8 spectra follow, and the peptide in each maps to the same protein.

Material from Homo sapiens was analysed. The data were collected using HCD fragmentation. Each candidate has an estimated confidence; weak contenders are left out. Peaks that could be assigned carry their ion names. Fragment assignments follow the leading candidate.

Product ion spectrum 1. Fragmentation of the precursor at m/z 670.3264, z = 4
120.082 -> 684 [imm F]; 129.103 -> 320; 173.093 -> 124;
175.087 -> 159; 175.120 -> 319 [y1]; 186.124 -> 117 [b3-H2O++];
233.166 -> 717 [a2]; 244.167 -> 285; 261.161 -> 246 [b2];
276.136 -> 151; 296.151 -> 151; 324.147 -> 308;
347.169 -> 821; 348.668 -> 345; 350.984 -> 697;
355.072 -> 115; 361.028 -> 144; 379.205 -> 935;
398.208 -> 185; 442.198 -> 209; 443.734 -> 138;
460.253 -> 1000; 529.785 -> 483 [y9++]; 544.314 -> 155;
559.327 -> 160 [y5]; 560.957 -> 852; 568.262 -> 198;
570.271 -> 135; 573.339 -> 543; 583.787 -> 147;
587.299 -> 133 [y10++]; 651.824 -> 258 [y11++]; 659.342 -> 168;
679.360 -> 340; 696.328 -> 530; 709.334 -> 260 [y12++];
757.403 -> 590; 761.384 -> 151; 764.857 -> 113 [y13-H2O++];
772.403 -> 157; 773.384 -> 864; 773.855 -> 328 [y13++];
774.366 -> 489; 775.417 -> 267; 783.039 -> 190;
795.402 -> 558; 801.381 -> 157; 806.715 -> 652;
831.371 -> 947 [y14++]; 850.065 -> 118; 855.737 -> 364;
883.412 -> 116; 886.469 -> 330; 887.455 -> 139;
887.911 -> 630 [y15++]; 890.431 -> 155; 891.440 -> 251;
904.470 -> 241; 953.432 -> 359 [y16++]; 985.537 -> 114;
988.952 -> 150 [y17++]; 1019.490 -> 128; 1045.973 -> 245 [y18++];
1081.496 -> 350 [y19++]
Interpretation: LFKKANAMLDEDEDERVDEAALR (fairly high, 90%)

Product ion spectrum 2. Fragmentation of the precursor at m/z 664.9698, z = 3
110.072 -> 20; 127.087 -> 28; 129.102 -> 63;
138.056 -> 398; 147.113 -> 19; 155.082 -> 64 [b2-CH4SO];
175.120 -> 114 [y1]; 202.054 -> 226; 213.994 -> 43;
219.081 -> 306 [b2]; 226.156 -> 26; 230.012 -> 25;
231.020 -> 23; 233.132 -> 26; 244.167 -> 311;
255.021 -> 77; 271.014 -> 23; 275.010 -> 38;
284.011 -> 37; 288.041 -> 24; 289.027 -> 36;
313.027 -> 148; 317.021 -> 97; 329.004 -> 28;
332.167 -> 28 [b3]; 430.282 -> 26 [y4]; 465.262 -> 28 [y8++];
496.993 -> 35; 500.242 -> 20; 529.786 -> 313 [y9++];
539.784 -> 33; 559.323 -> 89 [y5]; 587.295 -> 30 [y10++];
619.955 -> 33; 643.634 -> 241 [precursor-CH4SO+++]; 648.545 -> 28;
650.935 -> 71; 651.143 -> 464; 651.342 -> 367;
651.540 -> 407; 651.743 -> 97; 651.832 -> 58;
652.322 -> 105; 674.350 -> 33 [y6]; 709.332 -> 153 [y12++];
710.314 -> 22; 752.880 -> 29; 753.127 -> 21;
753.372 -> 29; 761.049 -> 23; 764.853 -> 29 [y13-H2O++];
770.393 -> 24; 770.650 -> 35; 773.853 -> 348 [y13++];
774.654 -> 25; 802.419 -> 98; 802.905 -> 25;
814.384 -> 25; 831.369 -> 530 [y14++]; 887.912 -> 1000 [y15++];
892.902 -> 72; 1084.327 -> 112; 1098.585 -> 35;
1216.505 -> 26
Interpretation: AM[Oxidation]LDEDEDERVDEAALR (high, 99%)

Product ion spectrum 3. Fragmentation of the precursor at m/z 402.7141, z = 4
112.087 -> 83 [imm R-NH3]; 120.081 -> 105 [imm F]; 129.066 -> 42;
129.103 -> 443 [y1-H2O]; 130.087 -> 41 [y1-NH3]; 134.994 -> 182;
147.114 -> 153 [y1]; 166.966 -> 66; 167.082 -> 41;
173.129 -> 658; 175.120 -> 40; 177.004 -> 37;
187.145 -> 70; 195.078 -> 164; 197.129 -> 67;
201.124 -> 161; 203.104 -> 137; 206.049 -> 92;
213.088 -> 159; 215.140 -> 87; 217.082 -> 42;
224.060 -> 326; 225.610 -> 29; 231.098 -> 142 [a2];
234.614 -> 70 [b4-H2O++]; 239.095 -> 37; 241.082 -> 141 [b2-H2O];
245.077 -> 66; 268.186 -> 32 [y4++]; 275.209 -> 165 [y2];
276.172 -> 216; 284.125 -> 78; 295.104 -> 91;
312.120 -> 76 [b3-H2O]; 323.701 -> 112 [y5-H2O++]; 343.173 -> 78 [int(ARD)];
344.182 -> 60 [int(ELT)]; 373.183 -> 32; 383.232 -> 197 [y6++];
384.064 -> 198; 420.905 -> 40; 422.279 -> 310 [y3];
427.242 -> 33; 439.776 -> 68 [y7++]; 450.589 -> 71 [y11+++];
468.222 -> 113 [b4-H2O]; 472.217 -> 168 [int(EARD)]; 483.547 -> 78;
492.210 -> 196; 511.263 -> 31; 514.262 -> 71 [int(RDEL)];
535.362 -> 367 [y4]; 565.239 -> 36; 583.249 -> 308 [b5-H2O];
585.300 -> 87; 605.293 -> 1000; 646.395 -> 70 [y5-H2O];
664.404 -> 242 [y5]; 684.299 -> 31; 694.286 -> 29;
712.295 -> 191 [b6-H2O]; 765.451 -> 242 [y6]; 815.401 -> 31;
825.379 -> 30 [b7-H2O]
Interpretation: EEARDELTEIFKK (high, 99%)

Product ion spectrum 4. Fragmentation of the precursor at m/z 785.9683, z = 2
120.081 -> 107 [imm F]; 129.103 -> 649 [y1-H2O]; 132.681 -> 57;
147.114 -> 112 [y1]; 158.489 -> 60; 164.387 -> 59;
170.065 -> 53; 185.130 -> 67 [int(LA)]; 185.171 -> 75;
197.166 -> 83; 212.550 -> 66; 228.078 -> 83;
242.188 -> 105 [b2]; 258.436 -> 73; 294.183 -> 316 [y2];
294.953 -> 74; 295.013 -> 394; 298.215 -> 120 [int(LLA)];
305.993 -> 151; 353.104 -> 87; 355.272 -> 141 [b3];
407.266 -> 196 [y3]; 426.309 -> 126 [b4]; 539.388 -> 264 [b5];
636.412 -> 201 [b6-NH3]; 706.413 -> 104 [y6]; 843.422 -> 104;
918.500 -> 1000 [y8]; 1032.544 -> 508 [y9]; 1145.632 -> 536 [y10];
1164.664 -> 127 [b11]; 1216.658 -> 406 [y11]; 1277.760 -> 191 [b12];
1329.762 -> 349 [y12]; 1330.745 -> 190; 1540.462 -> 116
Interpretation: KLLALNPDAVELFK (high, 99%)

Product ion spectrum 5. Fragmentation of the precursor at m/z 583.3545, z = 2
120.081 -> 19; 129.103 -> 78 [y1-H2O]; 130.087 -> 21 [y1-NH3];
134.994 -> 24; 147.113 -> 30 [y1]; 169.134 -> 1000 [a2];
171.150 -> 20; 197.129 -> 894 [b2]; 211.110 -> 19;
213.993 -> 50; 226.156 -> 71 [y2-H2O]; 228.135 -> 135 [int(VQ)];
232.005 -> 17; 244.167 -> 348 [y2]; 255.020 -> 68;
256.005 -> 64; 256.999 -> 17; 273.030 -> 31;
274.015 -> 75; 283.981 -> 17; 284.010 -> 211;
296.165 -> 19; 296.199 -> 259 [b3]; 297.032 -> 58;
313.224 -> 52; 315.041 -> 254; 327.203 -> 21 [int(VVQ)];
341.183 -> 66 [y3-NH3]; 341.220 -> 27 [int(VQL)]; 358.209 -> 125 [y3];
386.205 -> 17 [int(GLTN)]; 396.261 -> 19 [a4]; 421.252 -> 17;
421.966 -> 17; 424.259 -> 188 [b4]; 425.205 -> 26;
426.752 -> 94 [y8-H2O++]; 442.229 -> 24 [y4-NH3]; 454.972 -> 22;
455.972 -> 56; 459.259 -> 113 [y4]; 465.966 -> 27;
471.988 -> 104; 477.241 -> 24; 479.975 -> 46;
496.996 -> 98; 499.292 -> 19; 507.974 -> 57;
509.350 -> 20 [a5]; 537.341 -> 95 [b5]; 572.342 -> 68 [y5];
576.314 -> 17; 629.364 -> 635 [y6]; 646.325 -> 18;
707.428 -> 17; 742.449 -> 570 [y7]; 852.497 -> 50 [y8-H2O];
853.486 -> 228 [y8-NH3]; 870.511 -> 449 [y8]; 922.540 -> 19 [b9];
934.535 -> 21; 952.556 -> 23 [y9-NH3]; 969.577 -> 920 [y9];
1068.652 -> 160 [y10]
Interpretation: PVVQLGLTNPK (high, 99%)

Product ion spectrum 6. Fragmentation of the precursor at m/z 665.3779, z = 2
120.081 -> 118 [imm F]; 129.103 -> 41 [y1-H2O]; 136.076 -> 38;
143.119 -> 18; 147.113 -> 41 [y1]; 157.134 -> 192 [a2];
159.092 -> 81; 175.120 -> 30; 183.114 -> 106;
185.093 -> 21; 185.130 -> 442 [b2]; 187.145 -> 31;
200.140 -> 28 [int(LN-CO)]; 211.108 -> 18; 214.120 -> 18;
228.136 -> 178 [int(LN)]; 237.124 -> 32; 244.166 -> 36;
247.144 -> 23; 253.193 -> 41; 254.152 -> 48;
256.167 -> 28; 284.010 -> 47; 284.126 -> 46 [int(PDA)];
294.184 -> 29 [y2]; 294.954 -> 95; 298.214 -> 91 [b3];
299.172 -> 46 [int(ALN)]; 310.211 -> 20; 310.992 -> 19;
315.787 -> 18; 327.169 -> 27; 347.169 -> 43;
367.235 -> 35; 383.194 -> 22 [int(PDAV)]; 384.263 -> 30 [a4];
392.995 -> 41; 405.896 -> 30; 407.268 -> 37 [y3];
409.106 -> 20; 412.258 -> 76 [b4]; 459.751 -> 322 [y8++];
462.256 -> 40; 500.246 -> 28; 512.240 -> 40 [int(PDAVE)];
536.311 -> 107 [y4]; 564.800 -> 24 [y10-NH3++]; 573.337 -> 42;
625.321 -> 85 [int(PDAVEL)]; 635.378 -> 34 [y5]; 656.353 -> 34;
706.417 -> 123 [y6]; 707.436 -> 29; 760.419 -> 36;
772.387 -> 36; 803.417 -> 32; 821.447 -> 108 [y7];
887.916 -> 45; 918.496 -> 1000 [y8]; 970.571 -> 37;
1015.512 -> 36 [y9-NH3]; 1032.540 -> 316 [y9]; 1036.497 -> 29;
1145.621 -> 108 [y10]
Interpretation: LALNPDAVELFK (high, 99%)

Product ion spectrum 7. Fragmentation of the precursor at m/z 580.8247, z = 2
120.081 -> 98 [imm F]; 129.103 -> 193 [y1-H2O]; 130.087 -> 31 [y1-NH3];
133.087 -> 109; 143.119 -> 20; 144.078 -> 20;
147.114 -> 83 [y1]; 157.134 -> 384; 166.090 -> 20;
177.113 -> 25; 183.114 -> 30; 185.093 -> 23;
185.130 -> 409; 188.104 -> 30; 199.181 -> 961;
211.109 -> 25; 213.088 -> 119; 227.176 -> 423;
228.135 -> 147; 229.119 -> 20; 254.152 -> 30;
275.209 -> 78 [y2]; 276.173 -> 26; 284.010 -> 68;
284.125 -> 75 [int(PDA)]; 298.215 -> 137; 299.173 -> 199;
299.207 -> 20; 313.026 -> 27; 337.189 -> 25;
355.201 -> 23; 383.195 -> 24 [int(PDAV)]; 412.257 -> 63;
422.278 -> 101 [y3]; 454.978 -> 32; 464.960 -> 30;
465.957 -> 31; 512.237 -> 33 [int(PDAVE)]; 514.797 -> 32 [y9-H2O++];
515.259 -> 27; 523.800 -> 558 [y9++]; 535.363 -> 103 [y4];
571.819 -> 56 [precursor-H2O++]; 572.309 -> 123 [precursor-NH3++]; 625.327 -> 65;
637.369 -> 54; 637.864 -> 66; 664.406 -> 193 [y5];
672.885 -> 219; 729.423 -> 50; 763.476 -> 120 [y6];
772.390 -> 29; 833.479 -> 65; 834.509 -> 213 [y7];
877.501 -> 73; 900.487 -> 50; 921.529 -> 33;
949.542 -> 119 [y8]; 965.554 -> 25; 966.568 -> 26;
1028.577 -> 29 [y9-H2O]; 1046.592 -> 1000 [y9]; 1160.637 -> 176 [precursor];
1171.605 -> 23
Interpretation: NPDAVELFKK (high, 99%)

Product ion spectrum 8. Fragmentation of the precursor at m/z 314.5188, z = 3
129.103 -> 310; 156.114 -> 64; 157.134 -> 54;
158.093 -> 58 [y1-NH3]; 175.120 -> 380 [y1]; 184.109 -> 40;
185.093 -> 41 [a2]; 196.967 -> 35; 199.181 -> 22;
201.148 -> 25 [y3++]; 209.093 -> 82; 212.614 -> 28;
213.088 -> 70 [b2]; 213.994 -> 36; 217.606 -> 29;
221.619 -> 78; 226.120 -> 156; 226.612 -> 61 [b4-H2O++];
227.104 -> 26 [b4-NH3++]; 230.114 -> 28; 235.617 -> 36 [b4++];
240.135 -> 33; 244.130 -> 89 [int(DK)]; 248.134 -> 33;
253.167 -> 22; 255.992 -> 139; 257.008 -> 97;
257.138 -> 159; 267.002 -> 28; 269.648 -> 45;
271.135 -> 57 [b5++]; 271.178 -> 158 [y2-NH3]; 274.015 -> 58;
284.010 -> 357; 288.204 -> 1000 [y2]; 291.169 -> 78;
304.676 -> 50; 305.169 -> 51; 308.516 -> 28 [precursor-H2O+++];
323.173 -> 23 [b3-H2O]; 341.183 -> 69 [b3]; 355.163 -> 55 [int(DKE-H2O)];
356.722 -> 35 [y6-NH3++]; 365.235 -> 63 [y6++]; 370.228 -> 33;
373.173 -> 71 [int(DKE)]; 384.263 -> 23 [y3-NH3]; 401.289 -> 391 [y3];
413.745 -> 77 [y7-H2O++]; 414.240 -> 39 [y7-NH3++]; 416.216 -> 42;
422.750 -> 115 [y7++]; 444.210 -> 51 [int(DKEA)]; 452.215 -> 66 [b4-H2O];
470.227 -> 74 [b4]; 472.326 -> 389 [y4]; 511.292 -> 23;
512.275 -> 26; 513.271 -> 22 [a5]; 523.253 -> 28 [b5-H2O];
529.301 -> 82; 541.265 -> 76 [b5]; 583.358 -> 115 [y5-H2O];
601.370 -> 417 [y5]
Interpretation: PDKEAILR (fairly high, 90%)

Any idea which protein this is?
Ubiquitin-associated domain-containing protein 1 (UBAC1, Q9BSL1).

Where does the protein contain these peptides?
PDKEAILR (119-126), KLLALNPDAVELFK (165-178), LALNPDAVELFK (167-178), NPDAVELFKK (170-179), LFKKANAMLDEDEDERVDEAALR (176-198), AMLDEDEDERVDEAALR (182-198), EEARDELTEIFKK (268-280), PVVQLGLTNPK (354-364).

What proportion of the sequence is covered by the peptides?
A total of 66 of 405 residues (16%).